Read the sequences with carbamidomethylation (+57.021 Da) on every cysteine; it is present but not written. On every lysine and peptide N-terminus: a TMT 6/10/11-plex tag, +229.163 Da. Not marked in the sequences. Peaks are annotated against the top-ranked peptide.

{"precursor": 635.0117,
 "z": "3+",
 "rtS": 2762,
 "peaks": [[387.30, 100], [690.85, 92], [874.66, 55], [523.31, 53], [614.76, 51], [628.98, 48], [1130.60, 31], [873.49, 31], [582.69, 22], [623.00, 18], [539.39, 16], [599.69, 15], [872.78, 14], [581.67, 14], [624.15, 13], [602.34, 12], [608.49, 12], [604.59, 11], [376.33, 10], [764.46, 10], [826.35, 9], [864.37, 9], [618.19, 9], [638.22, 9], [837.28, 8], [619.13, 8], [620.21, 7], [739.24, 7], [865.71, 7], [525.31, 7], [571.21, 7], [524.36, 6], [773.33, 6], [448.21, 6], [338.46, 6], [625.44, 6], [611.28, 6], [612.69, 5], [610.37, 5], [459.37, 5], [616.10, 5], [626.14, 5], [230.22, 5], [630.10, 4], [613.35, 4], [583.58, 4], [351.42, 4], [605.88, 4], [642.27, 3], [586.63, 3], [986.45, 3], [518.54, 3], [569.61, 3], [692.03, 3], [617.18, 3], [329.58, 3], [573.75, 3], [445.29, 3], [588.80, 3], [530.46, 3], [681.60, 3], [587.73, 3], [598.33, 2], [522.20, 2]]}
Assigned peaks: 376.33 y(1) +K, 523.31 y(2) +F, 638.22 y(3) +D, 739.24 y(4) +T, 826.35 y(5) +S, 986.45 y(6) +C, 1130.60 y(8) +GS, 773.33 b(3) +KAD, 387.30 b(3)^2, 459.37 b(5)^2 +GS, 539.39 b(6)^2 +C, 582.69 b(7)^2 +S, 690.85 b(9)^2 +TD, 764.46 b(10)^2 +F, 628.98 p-H2O^3, 524.36 y(2)+i
Possible peptides: {"KADGSCSTDFK": "confident"}
Mods: only the fixed ones
Chemical formula: C73[13C]12H138N17[15N]3O26S
Calculated monoisotopic mass: 1902.0125 Da
Mass error: +0.4 ppm
Backbone bonds with an ion: 7 of 10
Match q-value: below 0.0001
Residues whose order the peaks leave open: K1-D3, G4-S5

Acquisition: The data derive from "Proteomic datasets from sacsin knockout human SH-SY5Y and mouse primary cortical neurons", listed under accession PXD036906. Sample source (organism): Mus musculus. The sample was digested using trypsin. The peptide ions were fragmented by CID. Fragment masses are of low resolution, good to about 0.5 m/z.